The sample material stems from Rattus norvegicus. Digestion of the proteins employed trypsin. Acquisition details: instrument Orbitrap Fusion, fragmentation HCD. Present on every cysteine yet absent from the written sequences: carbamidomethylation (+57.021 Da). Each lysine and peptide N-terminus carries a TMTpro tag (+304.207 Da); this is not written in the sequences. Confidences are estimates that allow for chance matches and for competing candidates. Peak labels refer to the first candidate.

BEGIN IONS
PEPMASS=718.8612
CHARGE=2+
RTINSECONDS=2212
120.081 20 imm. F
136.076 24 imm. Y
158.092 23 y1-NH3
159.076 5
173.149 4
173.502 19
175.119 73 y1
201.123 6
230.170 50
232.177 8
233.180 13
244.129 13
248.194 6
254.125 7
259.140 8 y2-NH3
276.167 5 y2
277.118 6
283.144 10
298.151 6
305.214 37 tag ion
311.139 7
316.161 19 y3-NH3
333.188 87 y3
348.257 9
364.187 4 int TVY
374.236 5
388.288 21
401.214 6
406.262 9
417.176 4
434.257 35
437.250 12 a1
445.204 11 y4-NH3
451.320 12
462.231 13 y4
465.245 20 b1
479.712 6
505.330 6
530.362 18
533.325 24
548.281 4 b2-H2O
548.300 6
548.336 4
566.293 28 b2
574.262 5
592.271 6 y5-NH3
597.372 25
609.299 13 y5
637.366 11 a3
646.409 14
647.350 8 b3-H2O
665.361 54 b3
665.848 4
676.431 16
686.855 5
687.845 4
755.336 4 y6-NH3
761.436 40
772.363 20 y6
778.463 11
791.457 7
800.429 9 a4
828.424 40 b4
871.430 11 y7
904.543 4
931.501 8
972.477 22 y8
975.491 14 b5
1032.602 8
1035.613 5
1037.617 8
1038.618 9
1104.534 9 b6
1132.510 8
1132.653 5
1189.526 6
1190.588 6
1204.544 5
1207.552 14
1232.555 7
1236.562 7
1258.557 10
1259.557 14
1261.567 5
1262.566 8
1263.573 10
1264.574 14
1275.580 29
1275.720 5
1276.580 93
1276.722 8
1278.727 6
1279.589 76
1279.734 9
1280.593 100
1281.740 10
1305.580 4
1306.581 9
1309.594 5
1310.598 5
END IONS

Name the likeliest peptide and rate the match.
CTVYFEGTR
Estimated confidence: 0.99
Other candidates: none